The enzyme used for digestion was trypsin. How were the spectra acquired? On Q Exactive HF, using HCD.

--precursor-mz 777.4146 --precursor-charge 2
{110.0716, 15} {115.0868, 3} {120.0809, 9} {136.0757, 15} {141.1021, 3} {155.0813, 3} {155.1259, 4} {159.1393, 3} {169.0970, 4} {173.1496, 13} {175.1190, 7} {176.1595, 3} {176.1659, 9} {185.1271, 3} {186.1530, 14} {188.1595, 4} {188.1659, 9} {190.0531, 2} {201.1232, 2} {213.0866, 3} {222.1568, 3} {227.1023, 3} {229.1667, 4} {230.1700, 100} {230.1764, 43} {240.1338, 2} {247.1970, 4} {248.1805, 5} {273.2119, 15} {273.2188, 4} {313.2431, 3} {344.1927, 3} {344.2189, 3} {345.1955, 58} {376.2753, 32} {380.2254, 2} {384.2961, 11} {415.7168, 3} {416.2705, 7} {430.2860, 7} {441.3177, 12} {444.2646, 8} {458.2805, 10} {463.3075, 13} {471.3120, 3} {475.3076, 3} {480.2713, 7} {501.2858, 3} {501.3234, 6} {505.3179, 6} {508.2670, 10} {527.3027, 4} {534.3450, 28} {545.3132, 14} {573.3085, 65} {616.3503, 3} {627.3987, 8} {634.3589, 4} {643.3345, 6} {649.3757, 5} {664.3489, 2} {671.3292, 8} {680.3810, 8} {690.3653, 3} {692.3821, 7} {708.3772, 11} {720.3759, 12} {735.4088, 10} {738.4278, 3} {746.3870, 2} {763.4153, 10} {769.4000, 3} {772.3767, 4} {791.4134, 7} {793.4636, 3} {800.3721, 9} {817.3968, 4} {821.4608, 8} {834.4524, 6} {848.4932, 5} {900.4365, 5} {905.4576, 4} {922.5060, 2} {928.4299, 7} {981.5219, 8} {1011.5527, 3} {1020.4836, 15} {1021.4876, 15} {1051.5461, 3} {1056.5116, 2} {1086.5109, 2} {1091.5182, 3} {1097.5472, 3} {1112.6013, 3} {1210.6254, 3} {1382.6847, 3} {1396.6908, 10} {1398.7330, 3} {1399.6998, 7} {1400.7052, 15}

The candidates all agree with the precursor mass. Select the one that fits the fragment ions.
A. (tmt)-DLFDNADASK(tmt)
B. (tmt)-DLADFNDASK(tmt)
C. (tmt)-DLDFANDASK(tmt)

C, that is, (tmt)-DLDFANDASK(tmt). Matching b and y ions: 11 for A, 11 for B and 15 for C.

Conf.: 99%
Ions assigned: 120.0809 -> imm F, 230.1700 -> whole tag, 345.1955 -> b_1+, 376.2753 -> y_1+, 430.2860 -> a_2+, 458.2805 -> b_2+, 463.3075 -> y_2+, 534.3450 -> y_3+, 545.3132 -> a_3+, 573.3085 -> b_3+, 649.3757 -> y_4+, 692.3821 -> a_4+, 720.3759 -> b_4+, 746.3870 -> y_5-NH3+, 763.4153 -> y_5+, 791.4134 -> b_5+, 834.4524 -> y_6+, 905.4576 -> b_6+, 981.5219 -> y_7+, 1020.4836 -> b_7+, 1021.4876 -> b_7+ M+1, 1091.5182 -> b_8+